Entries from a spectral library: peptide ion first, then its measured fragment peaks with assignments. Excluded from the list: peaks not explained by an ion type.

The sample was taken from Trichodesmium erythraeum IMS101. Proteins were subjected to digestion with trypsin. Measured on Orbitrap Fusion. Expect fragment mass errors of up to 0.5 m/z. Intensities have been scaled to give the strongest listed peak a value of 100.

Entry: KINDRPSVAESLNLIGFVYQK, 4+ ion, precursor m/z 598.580
136.10 21 imm Y
147.06 13 y1
275.06 16 y2
438.23 28 y3
537.25 17 y4
555.77 30 b10^2
590.24 45 b11-18^2
627.22 17 b5
641.82 15 y11^2
655.85 31 b12^2
684.28 22 y5
712.81 96 b13^2
741.36 100 y6
742.40 47 y6 iso1
769.38 31 b14^2
791.30 15 y14^2
854.42 40 y7
855.53 24 y7 iso1
Confidence: 0.99